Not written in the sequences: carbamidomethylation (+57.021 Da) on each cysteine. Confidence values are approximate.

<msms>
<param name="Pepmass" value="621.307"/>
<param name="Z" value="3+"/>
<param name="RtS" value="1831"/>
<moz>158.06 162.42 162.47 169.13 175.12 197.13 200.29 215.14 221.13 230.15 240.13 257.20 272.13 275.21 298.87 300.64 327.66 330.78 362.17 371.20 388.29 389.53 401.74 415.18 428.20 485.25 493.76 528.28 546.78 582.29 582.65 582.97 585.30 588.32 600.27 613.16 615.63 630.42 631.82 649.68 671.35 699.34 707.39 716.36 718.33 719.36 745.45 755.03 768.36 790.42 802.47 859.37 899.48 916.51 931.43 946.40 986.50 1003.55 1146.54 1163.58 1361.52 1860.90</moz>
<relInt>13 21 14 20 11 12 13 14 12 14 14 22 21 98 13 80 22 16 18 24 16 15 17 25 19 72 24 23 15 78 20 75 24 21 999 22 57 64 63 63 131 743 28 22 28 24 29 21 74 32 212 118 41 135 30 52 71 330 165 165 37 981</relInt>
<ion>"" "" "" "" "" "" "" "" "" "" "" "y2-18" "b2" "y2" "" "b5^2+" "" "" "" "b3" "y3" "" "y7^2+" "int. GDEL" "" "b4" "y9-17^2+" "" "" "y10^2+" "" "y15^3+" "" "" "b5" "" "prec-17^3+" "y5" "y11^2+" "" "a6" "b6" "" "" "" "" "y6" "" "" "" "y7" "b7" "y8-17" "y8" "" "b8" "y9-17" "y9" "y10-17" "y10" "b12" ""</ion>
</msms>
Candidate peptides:
- DRVNDVCSNGDELIKK [secure, 99%]
Formula: C75H128N24O29S
Monoisotopic mass: 1860.9000 Da
Intensity explained: 70%
Bond coverage: 14 of 15
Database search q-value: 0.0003
Protein match: Spectrin alpha chain, non-erythrocytic 1 isoform X1 (sptan1, A0A6P6IX35)
Measured neutral mass: 1860.899 Da

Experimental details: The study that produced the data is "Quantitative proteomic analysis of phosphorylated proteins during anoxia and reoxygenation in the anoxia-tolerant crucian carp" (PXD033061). The sample material stems from Carassius carassius. Sample conditions: material: brain; extract: phosphopeptides (TiO2 enrichment). The sample was digested using trypsin. Instrument of acquisition: Q Exactive.